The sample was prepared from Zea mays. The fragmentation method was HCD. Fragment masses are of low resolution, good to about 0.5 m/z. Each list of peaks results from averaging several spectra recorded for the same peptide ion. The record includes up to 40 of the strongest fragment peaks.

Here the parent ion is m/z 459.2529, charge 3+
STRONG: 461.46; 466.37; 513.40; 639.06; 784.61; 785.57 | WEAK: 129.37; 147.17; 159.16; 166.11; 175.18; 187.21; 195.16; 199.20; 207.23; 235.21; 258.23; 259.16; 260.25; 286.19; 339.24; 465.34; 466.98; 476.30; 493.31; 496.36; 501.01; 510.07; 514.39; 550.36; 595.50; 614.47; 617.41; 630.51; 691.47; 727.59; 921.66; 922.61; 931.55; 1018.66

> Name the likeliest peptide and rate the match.
VSGNPHGLTPLQR
Probability: 0.99
Alternative assignments: -

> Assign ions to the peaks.
159.16 a2, 175.18 y1, 187.21 b2, 286.19 y2-NH3, 461.46 y8++, 496.36 y4-NH3, 501.01 y9-H2O++, 510.07 y9++, 513.40 y4, 514.39 y4 isotope, 595.50 y11++, 614.47 y5, 639.06 y12++, 727.59 y6, 784.61 y7, 785.57 y7 isotope, 921.66 y8, 922.61 y8 isotope, 1018.66 y9

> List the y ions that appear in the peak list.
y1, y4, y5, y6, y7, y8, y9, y11 and y12.